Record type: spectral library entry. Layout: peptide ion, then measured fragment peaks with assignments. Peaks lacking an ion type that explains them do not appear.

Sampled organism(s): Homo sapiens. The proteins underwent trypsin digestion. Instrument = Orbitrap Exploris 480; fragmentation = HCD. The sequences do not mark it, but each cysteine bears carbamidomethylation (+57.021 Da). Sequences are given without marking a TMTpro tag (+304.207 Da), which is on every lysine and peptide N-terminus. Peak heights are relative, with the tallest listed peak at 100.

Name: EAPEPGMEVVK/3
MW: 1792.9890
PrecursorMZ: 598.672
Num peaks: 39
155.081 43 internal PG
161.074 2 internal GM-CO
189.069 4 internal GM
199.107 2 internal PE-CO
201.123 6 internal EV-CO
227.102 6 internal PE
229.118 3 internal EV
233.095 3 internal ME-CO
261.090 13 internal ME
275.698 2 y2 2+
286.122 18 internal PGM
305.214 7 intact tag
318.112 5 internal GME
360.159 2 internal MEV
381.177 3 internal PEPG
406.262 3 a1
415.164 29 internal EPGM
434.257 28 b1
451.320 69 y1
477.299 5 a2
487.282 2 b2-H2O
505.294 64 b2
514.233 3 internal PGMEV
550.388 71 y2
602.346 6 b3
649.456 20 y3
703.394 21 a4
713.380 3 b4-H2O
731.389 100 b4
760.488 3 y4-H2O
778.499 10 y4
857.470 2 a6
867.453 6 b6-H2O
885.463 31 b6
966.560 3 y6
988.507 1 a7
998.494 1 b7-H2O
1016.504 4 b7
1145.550 4 b8
Est. probability: 99%

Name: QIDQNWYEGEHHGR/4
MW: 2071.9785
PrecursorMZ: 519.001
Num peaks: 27
110.071 63 imm H
112.087 6 imm R-NH3
136.075 34 imm Y
158.092 6 y1-NH3
159.091 49 imm W
175.119 29 y1
229.118 7 internal ID
232.140 25 y2
244.092 6 internal DQ
253.632 6 y4 2+
305.214 27 intact tag
346.664 8 y6 2+
352.173 6 y3-NH3
369.198 32 y3
402.180 7 y7-H2O 2+
405.277 16 a1
411.186 6 y7 2+
433.272 100 b1
492.717 7 y8 2+
506.257 19 y4
546.357 17 b2
661.382 21 b3
692.321 28 y6
803.354 6 y7-H2O
821.363 25 y7
903.483 6 b5
984.426 17 y8
Est. probability: 99%

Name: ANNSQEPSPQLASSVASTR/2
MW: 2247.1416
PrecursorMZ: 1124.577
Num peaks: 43
175.119 20 y1
226.118 10 internal PQ
276.166 5 y2
305.214 16 intact tag
339.202 6 internal PQL
348.256 14 a1
363.198 8 y3
376.251 29 b1
410.203 6 internal PSPQ
410.239 5 internal PQLA
434.235 10 y4
490.294 16 b2
533.304 5 y5
576.343 7 a3
594.324 5 internal PSPQLA
604.337 21 b3
620.336 9 y6
663.377 7 a4
691.369 16 b4
707.367 16 y7
778.404 17 y8
791.432 9 a5
801.416 6 b5-H2O
819.427 25 b5
891.489 10 y9
920.476 12 a6
931.443 8 b6-NH3
948.470 51 b6
1115.573 5 precursor-H2O 2+
1116.066 11 precursor-NH3 2+
1116.601 31 y11
1132.555 11 b8
1203.633 8 y12
1282.675 6 y13-H2O
1283.663 7 y13-NH3
1300.685 100 y13
1411.717 5 y14-H2O
1429.727 16 y14
1540.765 5 y15-NH3
1557.786 8 y15
1644.817 10 y16
1758.861 6 y17
1872.900 8 y18
Est. probability: 99%

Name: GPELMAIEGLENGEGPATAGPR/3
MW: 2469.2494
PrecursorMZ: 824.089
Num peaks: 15
112.087 12 imm R-NH3
175.119 69 y1
305.214 46 intact tag
329.193 10 y3
341.146 11 internal GEGP
362.235 10 b1
588.332 35 b3
669.367 14 y7
701.415 100 b4
726.389 39 y8
832.456 37 b5
903.493 54 b6
912.452 14 y10
1026.496 20 y11
1155.537 16 y12
Est. probability: 99%